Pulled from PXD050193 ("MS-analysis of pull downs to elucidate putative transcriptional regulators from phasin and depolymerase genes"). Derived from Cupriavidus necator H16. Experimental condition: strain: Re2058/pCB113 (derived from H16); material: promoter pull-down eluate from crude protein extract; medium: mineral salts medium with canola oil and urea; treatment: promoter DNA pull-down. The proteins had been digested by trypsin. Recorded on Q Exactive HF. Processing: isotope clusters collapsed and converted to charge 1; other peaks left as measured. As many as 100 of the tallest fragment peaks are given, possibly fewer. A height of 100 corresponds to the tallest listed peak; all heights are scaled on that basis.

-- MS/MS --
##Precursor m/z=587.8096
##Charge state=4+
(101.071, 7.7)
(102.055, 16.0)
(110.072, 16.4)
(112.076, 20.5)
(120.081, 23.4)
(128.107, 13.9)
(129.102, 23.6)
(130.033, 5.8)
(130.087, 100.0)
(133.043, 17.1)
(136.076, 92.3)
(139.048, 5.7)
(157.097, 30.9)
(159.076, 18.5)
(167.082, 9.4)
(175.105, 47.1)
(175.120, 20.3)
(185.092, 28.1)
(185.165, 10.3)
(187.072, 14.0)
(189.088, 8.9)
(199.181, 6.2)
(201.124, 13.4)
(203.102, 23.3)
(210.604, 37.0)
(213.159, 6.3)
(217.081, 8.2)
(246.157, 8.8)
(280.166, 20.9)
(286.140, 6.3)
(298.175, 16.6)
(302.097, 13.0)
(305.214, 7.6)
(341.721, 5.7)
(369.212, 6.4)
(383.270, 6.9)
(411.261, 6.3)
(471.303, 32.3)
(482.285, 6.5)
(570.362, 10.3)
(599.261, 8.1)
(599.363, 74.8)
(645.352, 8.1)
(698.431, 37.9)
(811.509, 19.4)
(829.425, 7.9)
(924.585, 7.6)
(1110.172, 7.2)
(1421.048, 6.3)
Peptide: TTPSIIAYM(ox)EDGEILVGAPAKR
Conf.: probable, 90%
Mods: oxidation on M9; Monoisotopic mass: 2347.2093 Da; Precursor mass error: -0.0 ppm; Share of listed intensity explained: 61%; Source protein: Chaperone protein DnaK (dnaK, Q0K757); Protein positions: 35-56; Taxon: Cupriavidus necator; Measured neutral mass: 2347.209 Da; Residues the ladder does not order: P3-E13, G17-A18, P19-K21
Marked peaks: 136.076 = immonium Y | 599.363 = y6 | 175.105 = a2 | 698.431 = y7 | 471.303 = y4 | 157.097 = internal-VG | 185.092 = b2-H2O | 129.102 = internal-VG-CO | 203.102 = b2 | 280.166 = internal-PSI-H2O | 175.120 = y1 | 811.509 = y8 | 159.076 = internal-GE-CO | 298.175 = internal-PSI | 102.055 = immonium E | 187.072 = internal-GE | 201.124 = internal-SI | 302.097 = internal-EDG | 185.165 = internal-LV-CO | 924.585 = y9 | 286.140 = internal-TPS | 411.261 = internal-PSII | 213.159 = internal-LV